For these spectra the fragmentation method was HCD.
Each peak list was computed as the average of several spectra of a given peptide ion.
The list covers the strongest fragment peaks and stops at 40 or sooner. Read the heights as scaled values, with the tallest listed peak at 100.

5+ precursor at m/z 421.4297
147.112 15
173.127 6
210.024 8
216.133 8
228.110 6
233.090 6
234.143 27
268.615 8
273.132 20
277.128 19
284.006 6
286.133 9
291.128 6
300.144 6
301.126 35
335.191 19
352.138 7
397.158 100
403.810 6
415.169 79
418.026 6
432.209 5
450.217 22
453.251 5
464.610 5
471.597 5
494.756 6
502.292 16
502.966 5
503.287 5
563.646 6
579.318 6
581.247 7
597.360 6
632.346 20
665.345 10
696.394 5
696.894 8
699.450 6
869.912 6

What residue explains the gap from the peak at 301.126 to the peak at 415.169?
Gap 114.043: asparagine (N), residue mass 114.043.

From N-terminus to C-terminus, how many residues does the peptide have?
18 residues long.

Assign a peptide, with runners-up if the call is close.
HYNPSLKDRLTISKDTSK - firm

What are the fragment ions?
{"147.112": "y1", "216.133": "y2-H2O", "234.143": "y2", "273.132": "a2", "291.128": "b5-H2O++", "301.126": "b2", "335.191": "y3", "397.158": "b3-H2O", "415.169": "b3", "418.026": "precursor-NH3^5", "432.209": "y4-H2O", "450.217": "y4", "502.292": "y13+++", "563.646": "y15+++", "581.247": "b5-H2O", "632.346": "y11++", "665.345": "y6", "696.394": "y12++", "696.894": "y12++ isotope"}

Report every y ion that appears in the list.
y1, y2, y3, y4, y6, y11, y12, y13 and y15.

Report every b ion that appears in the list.
b2 and b3.

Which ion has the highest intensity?
m/z 397.158 = b3-H2O; the first 3 residues (HYN), charge 1+ after loss of water.

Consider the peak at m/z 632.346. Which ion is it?
The ion y11++ gives the peak at m/z 632.346; it corresponds to the last 11 residues (DRLTISKDTSK), charge 2+.